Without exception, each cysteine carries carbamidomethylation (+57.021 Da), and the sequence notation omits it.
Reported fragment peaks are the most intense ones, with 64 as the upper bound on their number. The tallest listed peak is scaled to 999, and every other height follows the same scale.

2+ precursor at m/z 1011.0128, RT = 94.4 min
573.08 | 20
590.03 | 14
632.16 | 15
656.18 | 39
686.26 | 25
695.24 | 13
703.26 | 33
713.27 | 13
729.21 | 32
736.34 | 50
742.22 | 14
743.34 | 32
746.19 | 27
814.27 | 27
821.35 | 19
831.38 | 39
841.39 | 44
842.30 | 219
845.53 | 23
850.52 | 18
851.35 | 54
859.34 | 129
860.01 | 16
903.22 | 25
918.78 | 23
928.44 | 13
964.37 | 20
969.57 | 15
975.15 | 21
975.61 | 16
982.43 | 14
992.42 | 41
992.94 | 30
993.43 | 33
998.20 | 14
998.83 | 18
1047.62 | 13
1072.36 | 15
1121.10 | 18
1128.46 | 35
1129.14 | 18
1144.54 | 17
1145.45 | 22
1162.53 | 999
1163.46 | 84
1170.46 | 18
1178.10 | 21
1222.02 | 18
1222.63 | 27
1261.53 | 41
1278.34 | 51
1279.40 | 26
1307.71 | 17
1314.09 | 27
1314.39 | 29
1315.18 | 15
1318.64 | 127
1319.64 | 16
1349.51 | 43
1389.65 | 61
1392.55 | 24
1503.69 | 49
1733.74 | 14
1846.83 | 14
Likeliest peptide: IAFWNAGVPTLDYGNNIR [99%]
Mods: none
Formula: C93H137N25O26
Mass error: -2.8 ppm
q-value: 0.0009
Neutral mass: 2020.011 Da
Cleavage: one end was not made by the enzyme
Residues the ladder does not order: I1-F3, P9-L11, Y13-N16
Marked peaks: {"y6": 736.34, "y7": 851.35, "y10": 1162.53, "y11": 1261.53, "y12": 1318.64, "y13": 1389.65, "y14": 1503.69, "y15^2+": 845.53, "b6": 703.26, "b8": 859.34, "b16": 1733.74, "b17": 1846.83, "y10-NH3": 1145.45, "b6-NH3": 686.26, "b7-NH3": 743.34, "b8-H2O": 841.39, "b8-NH3": 842.30, "a8": 831.38, "y10 isotope": 1163.46, "y12 isotope": 1319.64}

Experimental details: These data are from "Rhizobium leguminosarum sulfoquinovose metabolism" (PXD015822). The material is from Rhizobium cf. leguminosarum. Conditions of this sample: material: whole cell lysate; treatment: sulfoquinovose. The proteins underwent trypsin digestion. Acquired on LTQ Orbitrap Elite with CID. Expect fragment mass errors of up to 0.5 m/z.